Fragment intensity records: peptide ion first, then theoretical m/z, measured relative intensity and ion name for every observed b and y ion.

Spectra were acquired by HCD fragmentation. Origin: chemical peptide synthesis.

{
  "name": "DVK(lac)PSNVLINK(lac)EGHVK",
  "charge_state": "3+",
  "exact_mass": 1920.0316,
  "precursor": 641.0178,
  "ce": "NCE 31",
  "Mz": [147.113, 215.103, 246.181, 383.240, 385.214, 406.711, 415.219, 440.262, 442.235, 498.777, 555.319, 569.304, 661.875, 713.346, 741.396, 753.917, 769.420, 812.415, 838.436, 853.975, 883.463, 903.510, 996.547, 1109.631, 1208.700, 1322.743, 1409.775, 1506.828],
  "i": [42, 55, 12, 1, 24, 1, 67, 34, 4, 1, 14, 28, 8, 22, 7, 91, 30, 19, 5, 18, 85, 6, 100, 50, 9, 6, 9, 1],
  "ion": ["y_1", "b_2", "y_2", "y_3", "y_6^2", "b_7^2", "b_3", "y_4", "y_7^2", "y_8^2", "y_9^2", "y_5", "y_11^2", "b_6", "b_12^2", "y_13^2", "y_6", "b_7", "b_14^2", "y_14^2", "y_7", "y_15^2", "y_8", "y_9", "y_10", "y_11", "y_12", "y_13"]
}

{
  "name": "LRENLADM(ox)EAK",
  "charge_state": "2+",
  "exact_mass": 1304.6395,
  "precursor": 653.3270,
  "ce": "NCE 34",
  "Mz": [147.113, 218.150, 406.717, 480.234, 494.228, 626.362, 697.399, 812.426, 959.461, 1088.504, 1159.541],
  "i": [54, 65, 11, 10, 16, 12, 21, 100, 13, 24, 11],
  "ion": ["y_1", "y_2", "b_7^2", "b_8^2", "y_4", "b_5", "b_6", "b_7", "b_8", "b_9", "b_10"]
}

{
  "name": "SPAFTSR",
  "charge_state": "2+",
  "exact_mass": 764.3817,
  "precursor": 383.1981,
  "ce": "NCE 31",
  "Mz": [175.119, 185.092, 255.637, 256.129, 262.151, 291.156, 339.682, 363.199, 403.198, 510.267, 581.304, 591.277, 678.357],
  "i": [15, 40, 1, 19, 5, 1, 77, 28, 2, 61, 100, 2, 8],
  "ion": ["y_1", "b_2", "y_4^2", "b_3", "y_2", "y_5^2", "y_6^2", "y_3", "b_4", "y_4", "y_5", "b_6", "y_6"]
}

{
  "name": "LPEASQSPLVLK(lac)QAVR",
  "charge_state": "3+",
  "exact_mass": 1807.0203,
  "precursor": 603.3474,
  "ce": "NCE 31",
  "Mz": [175.119, 211.144, 274.187, 337.203, 345.224, 393.745, 411.224, 473.283, 498.256, 626.314, 673.399, 699.409, 713.346, 786.483, 810.399, 885.552, 923.483, 998.636, 1022.552, 1135.636],
  "i": [100, 28, 41, 45, 33, 13, 7, 82, 1, 14, 86, 1, 38, 83, 6, 51, 40, 9, 15, 7],
  "ion": ["y_1", "b_2", "y_2", "y_5^2", "y_3", "y_6^2", "b_4", "y_4", "b_5", "b_6", "y_5", "y_12^2", "b_7", "y_6", "b_8", "y_7", "b_9", "y_8", "b_10", "b_11"]
}

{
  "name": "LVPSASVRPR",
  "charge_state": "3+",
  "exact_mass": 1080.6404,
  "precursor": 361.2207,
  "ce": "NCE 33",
  "Mz": [175.119, 213.160, 264.174, 272.172, 307.690, 343.209, 386.725, 428.273, 435.251, 484.785, 527.341, 614.373, 685.410, 772.442],
  "i": [14, 12, 2, 16, 5, 18, 89, 3, 100, 1, 3, 9, 11, 28],
  "ion": ["y_1", "b_2", "y_4^2", "y_2", "y_5^2", "y_6^2", "y_7^2", "y_3", "y_8^2", "y_9^2", "y_4", "y_5", "y_6", "y_7"]
}

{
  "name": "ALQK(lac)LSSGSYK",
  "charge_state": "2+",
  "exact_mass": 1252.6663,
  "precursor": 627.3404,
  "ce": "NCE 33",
  "Mz": [147.113, 185.128, 310.176, 313.187, 397.208, 454.230, 471.251, 513.303, 535.280, 541.262, 626.387, 628.294, 741.378, 941.494, 1069.552],
  "i": [17, 30, 11, 17, 6, 16, 3, 19, 10, 27, 4, 91, 100, 90, 39],
  "ion": ["y_1", "b_2", "y_2", "b_3", "y_3", "y_4", "y_8^2", "b_4", "y_9^2", "y_5", "b_5", "y_6", "y_7", "y_8", "y_9"]
}